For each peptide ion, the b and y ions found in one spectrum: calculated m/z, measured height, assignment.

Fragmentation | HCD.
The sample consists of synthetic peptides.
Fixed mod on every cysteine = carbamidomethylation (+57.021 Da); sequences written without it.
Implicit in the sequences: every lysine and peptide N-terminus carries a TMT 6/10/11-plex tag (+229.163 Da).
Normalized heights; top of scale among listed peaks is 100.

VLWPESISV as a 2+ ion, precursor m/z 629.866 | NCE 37
	1054.613 1 b7
	941.529 23 b6
	854.497 18 b5
	725.455 1 b4
	628.402 100 b3
	442.323 52 b2
	329.239 20 b1
	205.118 32 y2
	118.086 6 y1

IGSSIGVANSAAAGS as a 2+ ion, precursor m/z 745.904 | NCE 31
	1257.700 9 b12
	1186.663 12 b11
	1115.626 12 b10
	1028.594 20 b9
	914.551 62 b8
	843.514 100 b7
	744.445 69 b6
	687.424 42 b5
	574.340 17 b4
	487.308 5 b3
	400.276 3 b2
	376.183 3 y5
	343.254 8 b1
	305.146 9 y4
	234.108 6 y3
	163.071 11 y2
	106.050 3 y1

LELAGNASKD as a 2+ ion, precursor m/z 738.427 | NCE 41
	1133.600 13 y9
	1004.557 15 y8
	985.552 8 b8
	898.520 14 b7
	891.473 26 y7
	827.482 27 b6
	820.436 29 y6
	763.415 9 y5
	713.440 19 b5
	671.908 4 b9(2+)
	656.418 27 b4
	649.372 19 y4
	585.381 48 b3
	578.335 25 y3
	491.303 15 y2
	472.297 100 b2
	343.254 43 b1

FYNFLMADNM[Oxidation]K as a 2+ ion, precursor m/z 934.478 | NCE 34
	1492.680 6 b10
	1491.717 7 y10
	1345.645 13 b9
	1328.654 12 y9
	1231.602 70 b8
	1214.611 10 y8
	1116.575 25 b7
	1067.543 14 y7
	1045.538 43 b6
	954.459 22 y6
	914.497 85 b5
	823.418 22 y5
	801.413 83 b4
	752.381 16 y4
	654.345 71 b3
	637.354 48 y3
	540.302 54 b2
	523.311 7 y2
	377.239 100 b1
	376.276 56 y1

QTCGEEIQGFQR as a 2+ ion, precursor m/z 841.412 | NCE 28
	1507.705 22 b11
	1379.646 10 b10
	1324.595 74 y11
	1232.578 25 b9
	1223.547 36 y10
	1175.556 26 b8
	1063.517 32 y9
	1047.498 41 b7
	1006.495 8 y8
	934.414 100 b6
	877.453 24 y7
	805.371 42 b5
	748.410 44 y6
	676.329 12 b4
	635.326 16 y5
	619.307 18 b3
	507.267 22 y4
	459.276 25 b2
	450.246 7 y3
	358.229 71 b1
	303.178 8 y2
	175.119 51 y1

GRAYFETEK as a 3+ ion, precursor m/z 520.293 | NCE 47
	953.504 6 b6
	882.477 11 y5
	824.462 6 b5
	735.409 23 y4
	677.393 9 b4
	606.366 51 y3
	592.301 6 b8(2+)
	527.780 9 b7(2+)
	505.318 60 y2
	477.256 21 b6(2+)
	443.293 9 b2
	412.734 7 b5(2+)
	376.276 100 y1
	339.200 7 b4(2+)
	287.192 13 b1
	257.669 10 b3(2+)
	222.150 46 b2(2+)

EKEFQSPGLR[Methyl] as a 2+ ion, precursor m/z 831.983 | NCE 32
	1474.831 37 b9
	1361.747 9 b8
	1304.752 12 y9
	1207.672 42 b6
	1120.640 27 b5
	992.582 13 b4
	947.495 19 y8
	845.513 38 b3
	818.452 42 y7
	737.919 57 b9(2+)
	716.471 13 b2
	681.377 49 b8(2+)
	671.383 7 y6
	652.880 70 y9(2+)
	604.340 32 b6(2+)
	560.824 12 b5(2+)
	543.325 16 y5
	456.293 43 y4
	359.213 20 b1
	336.195 8 y6(2+)
	189.135 100 y1

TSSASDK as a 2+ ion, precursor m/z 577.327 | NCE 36
	823.436 42 y6
	778.378 83 b6
	736.404 20 y5
	663.351 8 b5
	649.372 15 y4
	578.335 22 y3
	576.319 17 b4
	505.282 15 b3
	491.303 13 y2
	418.250 13 b2
	376.276 100 y1
	331.218 34 b1

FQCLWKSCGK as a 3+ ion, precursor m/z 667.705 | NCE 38
	1223.697 8 y6
	1037.618 16 y5
	964.491 20 b5
	813.420 42 b9(2+)
	812.939 43 y9(2+)
	784.910 9 b8(2+)
	778.412 39 b4
	748.910 30 y8(2+)
	704.894 8 b7(2+)
	680.360 100 y4
	668.894 22 y7(2+)
	665.328 50 b3
	661.378 43 b6(2+)
	612.352 37 y6(2+)
	593.328 34 y3
	519.312 36 y5(2+)
	505.297 47 b2
	433.297 34 y2
	377.239 68 b1
	376.276 30 y1

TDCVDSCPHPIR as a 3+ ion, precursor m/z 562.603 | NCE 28
	1067.433 11 b7
	981.457 8 y8
	907.403 13 b6
	866.430 8 y7
	820.371 36 b5
	779.398 6 y6
	705.344 15 b4
	699.803 1 b10(2+)
	651.276 16 b9(2+)
	620.782 3 y10(2+)
	619.367 97 y5
	606.275 43 b3
	540.766 3 y9(2+)
	522.315 16 y4
	491.232 9 y8(2+)
	446.245 16 b2
	433.719 67 y7(2+)
	390.203 11 y6(2+)
	385.256 100 y3
	331.218 2 b1
	310.187 75 y5(2+)
	288.203 3 y2
	261.661 9 y4(2+)
	175.119 35 y1

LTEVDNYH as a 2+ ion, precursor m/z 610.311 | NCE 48
	901.483 4 b6
	787.440 42 b5
	672.413 12 b4
	573.345 60 b3
	444.302 25 b2
	343.254 32 b1
	319.140 4 y2
	156.077 100 y1